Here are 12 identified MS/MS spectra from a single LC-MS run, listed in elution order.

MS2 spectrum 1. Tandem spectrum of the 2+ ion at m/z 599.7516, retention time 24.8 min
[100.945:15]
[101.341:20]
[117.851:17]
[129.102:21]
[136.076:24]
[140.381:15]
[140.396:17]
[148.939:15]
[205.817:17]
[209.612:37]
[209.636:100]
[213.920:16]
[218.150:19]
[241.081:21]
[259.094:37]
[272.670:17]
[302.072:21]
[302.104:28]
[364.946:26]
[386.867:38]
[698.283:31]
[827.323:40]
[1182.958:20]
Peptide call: EEIEM(+15.99)AM(+15.99)DAK (90%)
Bond coverage: 4 of 9
What each peak is:
y2	218.15
y6	698.28
y7	827.32
b2	259.09
y1-H2O	129.10
b2-H2O	241.08

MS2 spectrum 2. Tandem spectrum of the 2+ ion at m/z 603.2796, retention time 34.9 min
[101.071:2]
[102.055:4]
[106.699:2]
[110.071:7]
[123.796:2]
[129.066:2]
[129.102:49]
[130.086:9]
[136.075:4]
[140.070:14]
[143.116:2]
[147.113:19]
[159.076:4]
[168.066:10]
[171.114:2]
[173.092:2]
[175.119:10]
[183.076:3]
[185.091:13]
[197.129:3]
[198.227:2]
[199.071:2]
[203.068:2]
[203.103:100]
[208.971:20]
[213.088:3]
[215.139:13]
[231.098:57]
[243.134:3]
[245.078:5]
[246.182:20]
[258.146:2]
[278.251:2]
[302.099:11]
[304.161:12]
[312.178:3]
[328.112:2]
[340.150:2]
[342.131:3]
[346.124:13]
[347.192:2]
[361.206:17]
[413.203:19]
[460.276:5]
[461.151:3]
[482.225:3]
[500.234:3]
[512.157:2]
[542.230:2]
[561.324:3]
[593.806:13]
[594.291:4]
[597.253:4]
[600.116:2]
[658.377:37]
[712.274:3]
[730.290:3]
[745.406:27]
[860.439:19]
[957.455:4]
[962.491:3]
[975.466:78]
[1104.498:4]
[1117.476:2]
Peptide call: TEDDSPTVDVK (99%)
Bond coverage: 10 of 10
What each peak is:
y1	147.11
y2	246.18
y3	361.21
y4	460.28
y5	561.32
y6	658.38
y7	745.41
y8	860.44
y9	975.47
y10	1104.50
b2	231.10
b3	346.12
b4	461.15
y1-H2O	129.10
y1-NH3	130.09
y9-H2O	957.46
b2-H2O	213.09
b3-H2O	328.11
a2	203.10
SP internal	185.09
DS internal	203.07
ED internal	245.08
PTVD internal	413.20
imm(E)	102.06

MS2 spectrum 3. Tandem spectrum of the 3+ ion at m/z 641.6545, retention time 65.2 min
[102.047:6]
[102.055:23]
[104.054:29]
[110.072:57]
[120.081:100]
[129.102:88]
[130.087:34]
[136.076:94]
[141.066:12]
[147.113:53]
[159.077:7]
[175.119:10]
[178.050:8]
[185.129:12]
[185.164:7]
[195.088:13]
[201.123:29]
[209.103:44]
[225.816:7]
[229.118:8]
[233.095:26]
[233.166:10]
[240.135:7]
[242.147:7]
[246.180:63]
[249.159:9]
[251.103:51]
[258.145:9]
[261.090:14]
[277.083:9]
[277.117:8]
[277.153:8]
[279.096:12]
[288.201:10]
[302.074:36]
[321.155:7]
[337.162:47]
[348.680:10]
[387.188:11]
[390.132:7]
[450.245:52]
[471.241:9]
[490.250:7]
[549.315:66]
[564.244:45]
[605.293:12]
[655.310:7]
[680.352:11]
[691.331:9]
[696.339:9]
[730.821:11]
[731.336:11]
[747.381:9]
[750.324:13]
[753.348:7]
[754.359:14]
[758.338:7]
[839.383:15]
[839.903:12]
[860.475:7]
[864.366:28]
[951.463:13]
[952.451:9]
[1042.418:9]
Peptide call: HGYLATDASFLKEEDVK (99%)
Bond coverage: 8 of 16
What each peak is:
y1	147.11
y2	246.18
y4	490.25
y6	747.38
y7	860.48
b2	195.09
b4	471.24
b7	758.34
b15^2	839.38
y1-H2O	129.10
y1-NH3	130.09
KEE internal	387.19
imm(E)	102.06
imm(H)	110.07
imm(F)	120.08
imm(Y)	136.08

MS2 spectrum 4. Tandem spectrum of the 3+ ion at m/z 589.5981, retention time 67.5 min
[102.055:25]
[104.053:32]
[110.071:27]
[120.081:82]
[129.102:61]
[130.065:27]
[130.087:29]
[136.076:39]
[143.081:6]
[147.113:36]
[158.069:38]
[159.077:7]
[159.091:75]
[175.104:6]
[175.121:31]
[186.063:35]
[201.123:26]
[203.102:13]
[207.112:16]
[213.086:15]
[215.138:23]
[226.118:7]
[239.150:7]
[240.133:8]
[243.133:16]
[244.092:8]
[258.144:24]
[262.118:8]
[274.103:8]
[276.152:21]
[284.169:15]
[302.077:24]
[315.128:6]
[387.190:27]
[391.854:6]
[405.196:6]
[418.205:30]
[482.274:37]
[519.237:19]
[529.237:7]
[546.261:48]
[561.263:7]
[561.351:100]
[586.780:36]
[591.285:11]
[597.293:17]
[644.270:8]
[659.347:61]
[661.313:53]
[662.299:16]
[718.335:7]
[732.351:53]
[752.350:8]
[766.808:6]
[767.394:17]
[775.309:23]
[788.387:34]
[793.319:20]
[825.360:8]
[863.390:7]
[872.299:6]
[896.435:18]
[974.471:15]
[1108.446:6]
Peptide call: DKMEGTMWELQQDR (90%)
Bond coverage: 6 of 13
What each peak is:
y1	175.12
y3	418.21
y4	546.26
y5	659.35
y6	788.39
y7	974.47
b7	793.32
b9	1108.45
y4-NH3	529.24
b2-H2O	226.12
b4-NH3^2	244.09
b6-H2O	644.27
b7-H2O	775.31
imm(E)	102.06
imm(M)	104.05
imm(W)	159.09

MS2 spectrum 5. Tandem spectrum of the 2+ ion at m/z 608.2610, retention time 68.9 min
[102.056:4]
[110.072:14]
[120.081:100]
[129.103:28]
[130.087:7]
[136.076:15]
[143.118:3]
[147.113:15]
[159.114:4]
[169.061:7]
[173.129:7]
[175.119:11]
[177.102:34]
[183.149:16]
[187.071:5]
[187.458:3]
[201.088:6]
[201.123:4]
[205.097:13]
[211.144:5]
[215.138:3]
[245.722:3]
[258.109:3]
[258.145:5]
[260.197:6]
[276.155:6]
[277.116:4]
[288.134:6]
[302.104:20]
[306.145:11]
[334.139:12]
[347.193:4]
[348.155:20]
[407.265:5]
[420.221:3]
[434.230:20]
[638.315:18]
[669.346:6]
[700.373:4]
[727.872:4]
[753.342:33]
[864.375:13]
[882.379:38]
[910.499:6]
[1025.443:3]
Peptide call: (+42.01)-SGFEDGFSAEK (99%)
Bond coverage: 7 of 10
Taxon: Arabidopsis thaliana
What each peak is:
y1	147.11
y2	276.16
y3	347.19
y6	638.32
y7	753.34
y8	882.38
b2	187.07
b3	334.14
y1-H2O	129.10
y1-NH3	130.09
y2-H2O	258.15
y8-H2O	864.38
b2-H2O	169.06
a1	102.06
a3	306.15
GF-CO internal	177.10
AE internal	201.09
GF internal	205.10
FE internal	277.12
imm(F)	120.08

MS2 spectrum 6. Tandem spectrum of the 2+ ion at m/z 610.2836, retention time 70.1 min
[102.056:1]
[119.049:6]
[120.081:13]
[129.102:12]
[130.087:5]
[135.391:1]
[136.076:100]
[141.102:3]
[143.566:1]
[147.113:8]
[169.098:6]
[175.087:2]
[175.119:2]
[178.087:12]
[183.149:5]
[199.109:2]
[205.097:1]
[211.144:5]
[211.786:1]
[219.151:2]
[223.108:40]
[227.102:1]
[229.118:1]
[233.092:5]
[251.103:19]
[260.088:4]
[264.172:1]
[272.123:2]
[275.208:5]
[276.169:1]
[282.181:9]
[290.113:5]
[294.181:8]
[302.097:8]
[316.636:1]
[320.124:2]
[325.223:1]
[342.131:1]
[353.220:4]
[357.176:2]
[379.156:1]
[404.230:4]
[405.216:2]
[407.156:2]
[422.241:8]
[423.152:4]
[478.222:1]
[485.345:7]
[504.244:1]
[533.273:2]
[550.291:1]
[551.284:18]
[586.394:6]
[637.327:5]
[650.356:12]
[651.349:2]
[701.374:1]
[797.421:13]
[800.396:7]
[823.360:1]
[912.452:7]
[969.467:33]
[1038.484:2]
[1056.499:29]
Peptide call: YSGDFVEQFK (99%)
Bond coverage: 9 of 9
What each peak is:
y1	147.11
y2	294.18
y3	422.24
y4	551.28
y5	650.36
y6	797.42
y7	912.45
y8	969.47
y9	1056.50
b2	251.10
b4	423.15
y1-H2O	129.10
y1-NH3	130.09
y2-H2O	276.17
y3-H2O	404.23
y3-NH3	405.22
y4-H2O	533.27
y9-H2O	1038.48
b2-H2O	233.09
b3-H2O	290.11
a2	223.11
VE internal	229.12
SGD internal	260.09
GDF internal	320.12
VEQ internal	357.18
SGDF internal	407.16
FVEQ internal	504.24
imm(E)	102.06
imm(F)	120.08
imm(Y)	136.08
Apparently also in the isolation window: APLAPEDEELLRDDDAVTPIKK/4 at m/z 609.57, with b2 169.10, y2 275.21, b3 282.18, b4 353.22, y4 485.35, y5 586.39

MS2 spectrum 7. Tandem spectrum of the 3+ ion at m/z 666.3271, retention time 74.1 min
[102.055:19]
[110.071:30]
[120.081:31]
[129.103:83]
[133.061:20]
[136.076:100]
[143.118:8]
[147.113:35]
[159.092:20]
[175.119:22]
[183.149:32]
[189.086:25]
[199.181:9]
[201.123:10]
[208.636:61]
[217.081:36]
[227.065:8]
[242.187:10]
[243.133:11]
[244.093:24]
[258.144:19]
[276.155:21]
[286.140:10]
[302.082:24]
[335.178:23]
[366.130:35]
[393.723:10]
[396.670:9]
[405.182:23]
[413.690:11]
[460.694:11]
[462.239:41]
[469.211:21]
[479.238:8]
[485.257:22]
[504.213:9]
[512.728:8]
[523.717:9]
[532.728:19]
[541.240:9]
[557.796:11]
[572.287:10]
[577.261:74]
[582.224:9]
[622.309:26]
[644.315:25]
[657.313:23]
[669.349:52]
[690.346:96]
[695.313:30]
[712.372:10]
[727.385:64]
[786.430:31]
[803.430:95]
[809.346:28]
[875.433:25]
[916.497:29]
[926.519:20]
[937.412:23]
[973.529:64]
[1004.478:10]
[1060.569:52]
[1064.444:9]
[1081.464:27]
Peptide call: INHNSENQSGLLIDWEK (99%)
Bond coverage: 12 of 16
What each peak is:
y1	147.11
y2	276.16
y3	462.24
y4	577.26
y5	690.35
y6	803.43
y8	973.53
y9	1060.57
b4	479.24
b6	695.31
b7	809.35
b7^2	405.18
b8	937.41
b8^2	469.21
b9^2	512.73
b10	1081.46
b10^2	541.24
y1-H2O	129.10
y2-H2O	258.14
b7-NH3^2	396.67
b8-NH3^2	460.69
b9-NH3^2	504.21
b10-NH3	1064.44
b10-NH3^2	532.73
SE-CO internal	189.09
SE internal	217.08
EN internal	244.09
imm(E)	102.06
imm(H)	110.07
imm(W)	159.09

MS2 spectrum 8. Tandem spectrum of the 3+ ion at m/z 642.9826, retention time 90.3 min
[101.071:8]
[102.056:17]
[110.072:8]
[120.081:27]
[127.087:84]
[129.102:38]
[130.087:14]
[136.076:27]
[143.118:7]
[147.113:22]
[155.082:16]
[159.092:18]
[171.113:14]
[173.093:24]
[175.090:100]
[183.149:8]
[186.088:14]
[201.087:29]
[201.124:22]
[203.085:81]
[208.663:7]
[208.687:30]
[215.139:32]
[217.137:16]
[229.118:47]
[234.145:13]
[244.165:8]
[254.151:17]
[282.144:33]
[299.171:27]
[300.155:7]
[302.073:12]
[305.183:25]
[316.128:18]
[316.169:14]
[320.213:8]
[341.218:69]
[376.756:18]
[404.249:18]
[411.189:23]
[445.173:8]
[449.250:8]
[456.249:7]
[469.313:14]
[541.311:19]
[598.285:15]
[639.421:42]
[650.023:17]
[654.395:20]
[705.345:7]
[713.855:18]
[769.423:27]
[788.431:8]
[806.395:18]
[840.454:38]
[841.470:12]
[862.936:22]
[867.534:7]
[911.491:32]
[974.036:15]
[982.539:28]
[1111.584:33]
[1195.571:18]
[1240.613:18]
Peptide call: AMLGQWEEAAADLHVASK (99%)
Bond coverage: 15 of 17
What each peak is:
y1	147.11
y2	234.15
y3	305.18
y4	404.25
y5	541.31
y6	654.40
y7	769.42
y8	840.45
y9	911.49
y9^2	456.25
y10	982.54
y11	1111.58
y12	1240.61
y13^2	713.86
y15^2	806.40
y16^2	862.94
b2	203.09
b3	316.17
y1-H2O	129.10
y1-NH3	130.09
y13-NH3^2	705.35
a2	175.09
LG-CO internal	143.12
LG internal	171.11
EA-CO internal	173.09
GQ internal	186.09
EA internal	201.09
DL-CO internal	201.12
DL internal	229.12
LGQ internal	299.17
ADL internal	300.16
WE internal	316.13
WEE internal	445.17
imm(Q)	101.07
imm(E)	102.06
imm(H)	110.07
imm(W)	159.09

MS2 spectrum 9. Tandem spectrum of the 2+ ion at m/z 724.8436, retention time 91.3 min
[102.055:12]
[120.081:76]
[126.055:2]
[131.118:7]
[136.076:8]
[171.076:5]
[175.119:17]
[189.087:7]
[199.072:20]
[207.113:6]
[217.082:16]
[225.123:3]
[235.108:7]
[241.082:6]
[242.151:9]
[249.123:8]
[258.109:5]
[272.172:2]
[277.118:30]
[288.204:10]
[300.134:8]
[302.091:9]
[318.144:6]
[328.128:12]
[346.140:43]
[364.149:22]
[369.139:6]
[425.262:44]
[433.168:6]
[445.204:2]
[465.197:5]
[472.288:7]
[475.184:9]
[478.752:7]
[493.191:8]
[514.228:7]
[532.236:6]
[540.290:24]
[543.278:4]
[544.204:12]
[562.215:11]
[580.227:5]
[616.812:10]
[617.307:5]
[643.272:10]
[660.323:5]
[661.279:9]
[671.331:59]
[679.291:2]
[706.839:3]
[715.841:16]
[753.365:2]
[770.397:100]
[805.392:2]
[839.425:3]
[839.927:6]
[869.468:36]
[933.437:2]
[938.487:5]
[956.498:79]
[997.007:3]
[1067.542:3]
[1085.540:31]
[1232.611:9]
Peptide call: ESFESVVMDHLR (99%)
Bond coverage: 11 of 11
What each peak is:
y1	175.12
y2	288.20
y3	425.26
y4	540.29
y5	671.33
y6	770.40
y7	869.47
y8	956.50
y8^2	478.75
y9	1085.54
y9^2	543.28
y10	1232.61
y10^2	616.81
y11^2	660.32
b2	217.08
b3	364.15
b4	493.19
b5	580.23
b6	679.29
y6-NH3	753.37
y8-H2O	938.49
y9-H2O	1067.54
b2-H2O	199.07
b3-H2O	346.14
b4-H2O	475.18
b5-H2O	562.22
b6-H2O	661.28
a1	102.06
a2	189.09
a4	465.20
precursor-H2O^2	715.84
SF-CO internal	207.11
SF internal	235.11
FE-CO internal	249.12
FE internal	277.12
imm(F)	120.08

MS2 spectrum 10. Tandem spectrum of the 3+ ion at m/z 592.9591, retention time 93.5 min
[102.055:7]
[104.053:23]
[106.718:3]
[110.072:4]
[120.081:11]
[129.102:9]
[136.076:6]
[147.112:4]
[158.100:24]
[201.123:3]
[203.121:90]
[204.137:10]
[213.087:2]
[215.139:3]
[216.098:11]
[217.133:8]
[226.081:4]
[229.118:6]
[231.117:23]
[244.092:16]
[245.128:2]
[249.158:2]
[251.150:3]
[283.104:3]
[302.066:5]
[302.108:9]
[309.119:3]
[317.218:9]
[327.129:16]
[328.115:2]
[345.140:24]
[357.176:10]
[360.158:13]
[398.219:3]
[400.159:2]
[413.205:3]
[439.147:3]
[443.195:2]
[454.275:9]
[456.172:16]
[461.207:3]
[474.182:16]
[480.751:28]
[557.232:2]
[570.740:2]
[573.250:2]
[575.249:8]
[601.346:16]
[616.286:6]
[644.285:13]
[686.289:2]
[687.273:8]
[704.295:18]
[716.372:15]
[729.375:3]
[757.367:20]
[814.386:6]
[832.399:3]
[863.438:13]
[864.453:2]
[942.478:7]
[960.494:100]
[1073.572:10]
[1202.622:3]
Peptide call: MVETNELPFDFHLGK (99%)
Bond coverage: 13 of 14
What each peak is:
y1	147.11
y2	204.14
y3	317.22
y4	454.28
y5	601.35
y6	716.37
y7	863.44
y8	960.49
y8^2	480.75
y9	1073.57
y10	1202.62
b2	231.12
b3	360.16
b4	461.21
b5	575.25
b6	704.30
y1-H2O	129.10
y8-H2O	942.48
b4-H2O	443.20
b5-H2O	557.23
b6-H2O	686.29
b6-NH3	687.27
a2	203.12
VE-CO internal	201.12
TN internal	216.10
PF-CO internal	217.13
NE-H2O internal	226.08
VE internal	229.12
NE internal	244.09
PF internal	245.13
HL internal	251.15
ETN-H2O internal	327.13
ETN internal	345.14
NEL internal	357.18
FHL internal	398.22
DFH internal	400.16
ETNE internal	474.18
PFDFH internal	644.29
PFDFHL internal	757.37
imm(E)	102.06
imm(M)	104.05
imm(H)	110.07
imm(F)	120.08

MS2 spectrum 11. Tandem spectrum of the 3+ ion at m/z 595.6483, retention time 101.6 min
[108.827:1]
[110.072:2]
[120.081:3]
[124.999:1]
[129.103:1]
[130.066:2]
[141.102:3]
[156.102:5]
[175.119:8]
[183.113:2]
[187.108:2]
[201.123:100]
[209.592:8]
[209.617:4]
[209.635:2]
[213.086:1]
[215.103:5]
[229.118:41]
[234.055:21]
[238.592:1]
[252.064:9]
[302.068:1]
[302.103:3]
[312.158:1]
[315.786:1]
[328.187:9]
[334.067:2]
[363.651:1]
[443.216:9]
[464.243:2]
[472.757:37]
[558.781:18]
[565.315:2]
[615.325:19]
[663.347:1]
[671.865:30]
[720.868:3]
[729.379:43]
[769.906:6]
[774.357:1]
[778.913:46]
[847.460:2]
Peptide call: DIVDLIGDHLESFRR (99%)
Bond coverage: 8 of 14
What each peak is:
y1	175.12
y4	565.32
y7^2	472.76
y9^2	558.78
y10^2	615.33
y11^2	671.87
y12^2	729.38
y13^2	778.91
b2	229.12
b3	328.19
b4	443.22
y7-NH3^2	464.24
y11-NH3^2	663.35
y12-NH3^2	720.87
y13-H2O^2	769.91
a2	201.12
VD-CO internal	187.11
VD internal	215.10
imm(H)	110.07
imm(F)	120.08

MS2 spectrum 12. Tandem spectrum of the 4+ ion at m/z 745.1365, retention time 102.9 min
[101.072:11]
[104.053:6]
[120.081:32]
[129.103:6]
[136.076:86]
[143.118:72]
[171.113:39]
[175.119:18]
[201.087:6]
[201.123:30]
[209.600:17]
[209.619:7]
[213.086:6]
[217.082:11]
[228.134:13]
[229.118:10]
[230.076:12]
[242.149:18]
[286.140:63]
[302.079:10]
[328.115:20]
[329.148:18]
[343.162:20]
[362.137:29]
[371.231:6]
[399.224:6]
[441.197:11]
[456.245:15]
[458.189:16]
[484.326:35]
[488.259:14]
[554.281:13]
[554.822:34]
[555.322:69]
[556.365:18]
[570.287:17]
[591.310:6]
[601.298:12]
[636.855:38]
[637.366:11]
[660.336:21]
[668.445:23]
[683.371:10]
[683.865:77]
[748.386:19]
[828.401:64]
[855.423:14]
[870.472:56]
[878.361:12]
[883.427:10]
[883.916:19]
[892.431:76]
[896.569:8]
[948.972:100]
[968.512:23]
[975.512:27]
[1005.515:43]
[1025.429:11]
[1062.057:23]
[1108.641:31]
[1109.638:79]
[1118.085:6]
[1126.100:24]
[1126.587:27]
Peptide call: GLDINDVQLIIQC(+57.02)EPPREVEAYIHR (99%)
Bond coverage: 11 of 24
What each peak is:
y1	175.12
y11^2	683.87
y11^3	456.25
y12^2	748.39
y13^2	828.40
y14^2	892.43
y15^2	948.97
y16^2	1005.52
y17^2	1062.06
b2	171.11
b3	286.14
b4	399.22
b8	855.42
b9	968.51
y14-H2O^2	883.43
y14-NH3^2	883.92
a2	143.12
a4	371.23
EA internal	201.09
LD-CO internal	201.12
IN internal	228.13
LD internal	229.12
ND internal	230.08
QL internal	242.15
NDV internal	329.15
DIN internal	343.16
DIND internal	458.19
imm(Q)	101.07
imm(Y)	136.08

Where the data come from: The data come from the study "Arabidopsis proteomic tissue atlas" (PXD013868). The sample material stems from Arabidopsis thaliana. Experimental condition: strain: Columbia-0; genotype: wild type. Digestion enzyme: trypsin. The peptide ions were fragmented by HCD; the mass spectrometer was Q Exactive HF.